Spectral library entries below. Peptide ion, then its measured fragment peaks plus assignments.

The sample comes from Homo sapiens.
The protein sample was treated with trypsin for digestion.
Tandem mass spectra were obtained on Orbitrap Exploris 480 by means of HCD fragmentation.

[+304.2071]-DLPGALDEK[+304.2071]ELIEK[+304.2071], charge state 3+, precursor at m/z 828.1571
110.071[57]  112.051[12]
112.087[8]  115.087[6]
116.071[7]  120.081[99]
136.076[100]  141.066[7]
145.061[9]  152.057[8]
155.082[18]  155.119[6]
157.097[7]  158.092[7]
159.092[12]  167.082[8]
169.098[7]  171.113[7]
173.092[8]  173.150[11]
175.119[44]  176.160[9]
179.170[8]  183.150[12]
185.092[12]  186.088[7]
197.129[11]  198.124[6]
201.124[8]  212.103[8]
213.087[10]  216.098[8]
226.119[12]  226.661[7]
226.670[9]  229.119[9]
230.170[82]  232.141[6]
232.177[18]  233.180[41]
235.108[9]  240.098[9]
242.150[6]  272.172[6]
299.097[8]  304.211[8]
305.215[83] [intact tag]  322.241[7]
323.225[35]  348.258[10]
376.252[14]  388.289[40]
409.232[11]  418.299[18]
420.242[91] [b1]  434.257[10]
442.277[6]  451.320[71] [y1]
452.283[7]  505.332[12] [a2]
508.342[13]  522.358[13]
533.325[30] [b2]  535.324[11]
548.341[7]  548.373[11]
565.363[10]  577.328[7]
580.364[23] [y2]  617.291[7]
693.445[16] [y3]  700.437[6]
758.437[8] [b5]  767.400[6]
774.450[6] [b9 2+]  817.456[18]
855.428[7]  883.980[9]
902.992[6]  930.541[9]
975.577[10] [y12 2+]  986.547[18] [b7]
1029.609[7]  1069.576[7]
1144.500[6]  1144.620[11]
1161.152[7]  1163.670[6]
1257.703[11]  1258.419[8]
1370.786[8]  1433.796[7]
1499.805[6]  1500.788[8]
1712.802[7]  1741.258[6]
1795.028[8]  2115.898[7]
2386.253[7]  2469.031[10]
Assignment confidence: almost certain